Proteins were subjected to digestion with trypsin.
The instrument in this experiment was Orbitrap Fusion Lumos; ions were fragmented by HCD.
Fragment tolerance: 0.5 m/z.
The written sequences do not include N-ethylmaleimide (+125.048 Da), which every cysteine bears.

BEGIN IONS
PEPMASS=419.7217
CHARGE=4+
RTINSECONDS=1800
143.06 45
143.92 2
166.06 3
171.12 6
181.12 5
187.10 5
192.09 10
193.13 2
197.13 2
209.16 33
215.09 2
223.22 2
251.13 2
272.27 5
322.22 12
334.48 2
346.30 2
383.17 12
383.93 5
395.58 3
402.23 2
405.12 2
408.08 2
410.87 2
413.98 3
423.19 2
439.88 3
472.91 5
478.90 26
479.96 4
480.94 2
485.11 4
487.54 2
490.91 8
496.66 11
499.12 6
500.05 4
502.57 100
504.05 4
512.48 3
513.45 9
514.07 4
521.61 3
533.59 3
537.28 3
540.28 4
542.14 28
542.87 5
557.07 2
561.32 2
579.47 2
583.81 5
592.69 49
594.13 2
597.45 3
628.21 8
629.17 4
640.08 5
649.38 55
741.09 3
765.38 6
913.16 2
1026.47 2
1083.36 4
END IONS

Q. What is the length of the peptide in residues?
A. Peptide length = 16 residues.

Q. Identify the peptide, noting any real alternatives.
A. GIAHITGGGFHENLPR
How sure: almost certain, 99%

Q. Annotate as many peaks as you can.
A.
143.06: a2
171.12: b2
272.27: y2
383.17: b9 2+ or y6 2+
478.90: y13 3+
496.66: y14-H2O 3+
502.57: y14 3+
513.45: y9 2+
542.14: y10 2+
592.69: y11 2+
628.21: y5
629.17: y5 iso1
649.38: y12 2+
765.38: y6
1026.47: y9

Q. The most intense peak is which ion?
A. m/z 502.57 is assigned as y14 3+, that is, the last 14 residues (AHITGGGFHENLPR), charge 3+.

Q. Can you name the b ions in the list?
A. b2.

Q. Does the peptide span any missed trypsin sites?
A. Missed sites: 0.

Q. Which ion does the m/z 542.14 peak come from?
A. That's y10 2+ at m/z 542.14, in other words the last 10 residues (GGGFHENLPR), charge 2+.